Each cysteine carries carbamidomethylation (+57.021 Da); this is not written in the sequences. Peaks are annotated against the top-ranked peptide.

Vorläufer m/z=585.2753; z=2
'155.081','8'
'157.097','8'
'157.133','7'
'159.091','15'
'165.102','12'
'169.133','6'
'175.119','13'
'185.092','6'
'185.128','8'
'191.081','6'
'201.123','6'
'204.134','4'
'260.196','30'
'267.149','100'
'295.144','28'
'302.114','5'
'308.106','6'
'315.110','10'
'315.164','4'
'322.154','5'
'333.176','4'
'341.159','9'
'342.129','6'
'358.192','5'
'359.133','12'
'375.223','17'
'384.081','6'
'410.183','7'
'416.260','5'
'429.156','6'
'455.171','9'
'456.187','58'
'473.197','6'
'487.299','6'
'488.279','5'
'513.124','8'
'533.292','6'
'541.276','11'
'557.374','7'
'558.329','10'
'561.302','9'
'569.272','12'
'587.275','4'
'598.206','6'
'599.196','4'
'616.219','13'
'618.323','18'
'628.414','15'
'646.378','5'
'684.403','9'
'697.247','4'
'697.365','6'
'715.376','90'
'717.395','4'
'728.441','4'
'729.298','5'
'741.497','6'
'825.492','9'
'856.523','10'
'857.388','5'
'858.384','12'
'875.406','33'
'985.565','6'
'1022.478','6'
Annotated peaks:
* 260.196 = y2 +LK
* 375.223 = y3 +D
* 561.302 = y4 +W
* 618.323 = y5 +G
* 715.376 = y6 +P
* 358.192 = y6++
* 875.406 = y7 +C
* 1022.478 = y8 +F
* 295.144 = b2 +FF
* 455.171 = b3 +C
* 697.365 = y6-H2O
* 857.388 = y7-H2O
* 858.384 = y7-NH3
* 267.149 = a2
* 155.081 = int. PG
* 302.114 = int. WD
* 308.106 = int. FC
* 315.110 = int. CPG
* 341.159 = int. PGW
* 359.133 = int. GWD
* 456.187 = int. PGWD
* 569.272 = int. PGWDL
* 159.091 = imm W
Top candidate: FFCPGWDLK 99%
Modifications: only the fixed ones | Chemical formula: C57H76N12O13S | Calculated monoisotopic mass: 1168.5376 Da | Error: -1.3 ppm | Protein: Carnitinyl-CoA dehydratase (caiD-2, Q5LKU4) | Organism: Ruegeria pomeroyi | Neutral mass: 1168.536 Da | Order not fixed by the main ion series: L8-K9

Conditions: The study's record names Alteromonas macleodii and Ruegeria pomeroyi DSS-3. Experimental condition: strain: DSS-3; material: cells; medium: acetate. Cleaved with trypsin. Measured on Orbitrap Fusion.